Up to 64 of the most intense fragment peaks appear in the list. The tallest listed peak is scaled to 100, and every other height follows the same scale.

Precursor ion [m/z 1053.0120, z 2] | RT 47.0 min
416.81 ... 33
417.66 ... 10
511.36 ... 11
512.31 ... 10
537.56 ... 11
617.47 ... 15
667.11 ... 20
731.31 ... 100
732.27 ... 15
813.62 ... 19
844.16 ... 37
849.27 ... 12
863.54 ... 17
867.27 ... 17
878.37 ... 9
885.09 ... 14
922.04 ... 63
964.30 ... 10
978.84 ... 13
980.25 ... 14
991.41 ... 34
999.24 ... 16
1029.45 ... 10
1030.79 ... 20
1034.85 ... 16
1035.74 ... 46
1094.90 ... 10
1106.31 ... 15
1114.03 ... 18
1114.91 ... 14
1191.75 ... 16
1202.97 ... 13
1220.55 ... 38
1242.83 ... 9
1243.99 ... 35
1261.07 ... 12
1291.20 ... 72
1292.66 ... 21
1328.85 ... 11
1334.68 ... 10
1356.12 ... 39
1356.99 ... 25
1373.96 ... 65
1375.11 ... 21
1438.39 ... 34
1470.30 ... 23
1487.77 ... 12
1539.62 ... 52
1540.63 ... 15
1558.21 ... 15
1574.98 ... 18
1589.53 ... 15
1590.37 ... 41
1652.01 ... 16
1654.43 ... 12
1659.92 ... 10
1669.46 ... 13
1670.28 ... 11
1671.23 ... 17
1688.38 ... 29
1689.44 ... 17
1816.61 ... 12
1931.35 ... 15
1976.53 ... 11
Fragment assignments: 416.81 [y3], 417.66 [y3 isotope], 667.11 [b6], 731.31 [y6], 732.27 [y6 isotope], 844.16 [y7], 867.27 [b8-H2O], 878.37 [y15++], 885.09 [b8], 922.04 [y16++], 991.41 [y8], 999.24 [b9], 1106.31 [y9], 1114.03 [b10], 1114.91 [b10 isotope], 1220.55 [y10], 1261.07 [b11], 1291.20 [y11], 1438.39 [y12], 1470.30 [b13-H2O], 1539.62 [y13], 1540.63 [y13 isotope], 1688.38 [b15], 1689.44 [b15 isotope], 1816.61 [b16]
Candidate: YVSSETFANDFINSIQNR - confident
Modifications: none
Formula: C92H137N25O32
Precursor mass error: +11.1 ppm
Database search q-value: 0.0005
Neutral mass: 2104.009 Da

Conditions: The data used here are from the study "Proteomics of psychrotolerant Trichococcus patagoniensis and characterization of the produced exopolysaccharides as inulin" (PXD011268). The sample was obtained from Trichococcus patagoniensis. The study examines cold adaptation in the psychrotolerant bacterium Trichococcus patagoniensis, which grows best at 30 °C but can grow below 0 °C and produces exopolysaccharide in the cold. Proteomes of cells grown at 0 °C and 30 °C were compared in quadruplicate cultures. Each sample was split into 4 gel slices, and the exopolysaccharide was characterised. Conditions of this sample: strain: DSM 18806T; material: cells; treatment: growth at 0 °C; extract: French press lysate, in-gel tryptic digest; fraction: gel slice c. Cleaved with trypsin. Instrument and fragmentation method: LTQ Orbitrap, CID. Fragment m/z values are accurate only to about 0.5.